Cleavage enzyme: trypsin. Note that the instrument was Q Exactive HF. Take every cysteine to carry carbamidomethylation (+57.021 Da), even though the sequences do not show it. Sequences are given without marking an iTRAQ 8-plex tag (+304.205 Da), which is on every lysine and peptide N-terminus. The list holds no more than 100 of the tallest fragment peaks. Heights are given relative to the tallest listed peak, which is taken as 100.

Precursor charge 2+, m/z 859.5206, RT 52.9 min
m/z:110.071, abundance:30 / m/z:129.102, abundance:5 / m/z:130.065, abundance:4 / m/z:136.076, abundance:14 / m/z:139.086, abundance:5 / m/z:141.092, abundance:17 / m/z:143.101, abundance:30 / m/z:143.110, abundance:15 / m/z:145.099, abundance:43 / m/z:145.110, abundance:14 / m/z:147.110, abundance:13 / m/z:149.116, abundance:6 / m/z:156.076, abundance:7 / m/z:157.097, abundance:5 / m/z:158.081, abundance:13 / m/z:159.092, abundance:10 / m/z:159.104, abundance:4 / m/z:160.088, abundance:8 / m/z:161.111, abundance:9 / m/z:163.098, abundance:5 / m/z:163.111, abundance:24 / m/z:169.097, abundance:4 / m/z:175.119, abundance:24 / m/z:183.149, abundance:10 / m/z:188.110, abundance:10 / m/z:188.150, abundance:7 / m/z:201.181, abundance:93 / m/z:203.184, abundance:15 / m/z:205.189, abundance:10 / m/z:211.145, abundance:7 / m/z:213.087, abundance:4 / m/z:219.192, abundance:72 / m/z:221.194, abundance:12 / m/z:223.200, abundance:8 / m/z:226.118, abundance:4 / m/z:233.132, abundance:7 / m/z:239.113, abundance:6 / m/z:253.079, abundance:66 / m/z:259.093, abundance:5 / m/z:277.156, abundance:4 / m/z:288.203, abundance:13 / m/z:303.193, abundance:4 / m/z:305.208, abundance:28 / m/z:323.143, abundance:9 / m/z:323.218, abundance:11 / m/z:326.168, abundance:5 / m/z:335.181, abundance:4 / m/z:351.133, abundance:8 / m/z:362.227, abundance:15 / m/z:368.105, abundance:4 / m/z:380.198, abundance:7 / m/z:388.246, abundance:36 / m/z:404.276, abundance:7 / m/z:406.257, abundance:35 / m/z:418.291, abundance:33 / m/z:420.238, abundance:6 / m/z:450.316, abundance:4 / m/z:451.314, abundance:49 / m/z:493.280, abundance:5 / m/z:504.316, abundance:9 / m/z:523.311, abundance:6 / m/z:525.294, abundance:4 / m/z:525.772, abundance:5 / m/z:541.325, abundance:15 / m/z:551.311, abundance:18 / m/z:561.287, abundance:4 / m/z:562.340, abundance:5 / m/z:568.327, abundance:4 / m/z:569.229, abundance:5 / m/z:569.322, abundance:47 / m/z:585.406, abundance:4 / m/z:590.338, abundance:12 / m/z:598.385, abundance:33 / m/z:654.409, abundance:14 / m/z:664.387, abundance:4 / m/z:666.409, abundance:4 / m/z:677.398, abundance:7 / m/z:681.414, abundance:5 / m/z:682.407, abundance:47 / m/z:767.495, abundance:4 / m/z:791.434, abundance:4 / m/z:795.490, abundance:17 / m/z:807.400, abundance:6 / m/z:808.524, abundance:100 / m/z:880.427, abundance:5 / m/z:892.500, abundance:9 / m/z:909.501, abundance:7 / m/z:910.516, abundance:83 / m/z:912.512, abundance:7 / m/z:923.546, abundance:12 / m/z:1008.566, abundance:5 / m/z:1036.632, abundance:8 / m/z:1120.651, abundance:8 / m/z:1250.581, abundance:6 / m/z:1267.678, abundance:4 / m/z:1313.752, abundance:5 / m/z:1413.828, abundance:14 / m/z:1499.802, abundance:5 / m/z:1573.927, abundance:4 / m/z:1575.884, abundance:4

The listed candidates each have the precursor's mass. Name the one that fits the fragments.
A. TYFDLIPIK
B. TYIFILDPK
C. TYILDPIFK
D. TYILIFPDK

The peptide is TYILDPIFK (C). The number of matched b and y ions is 3 for A, 5 for B, 11 for C and 7 for D.

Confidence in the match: high, 99%
Ions assigned: 136.076 -> immonium Y | 326.168 -> internal LDP | 406.257 -> b1 | 451.314 -> y1 | 541.325 -> a2 | 551.311 -> b2-H2O | 569.322 -> b2 | 598.385 -> y2 | 654.409 -> a3 | 682.407 -> b3 | 767.495 -> a4 | 795.490 -> b4 | 808.524 -> y4 | 892.500 -> b5-H2O | 910.516 -> b5 | 923.546 -> y5 | 1036.632 -> y6 | 1120.651 -> b7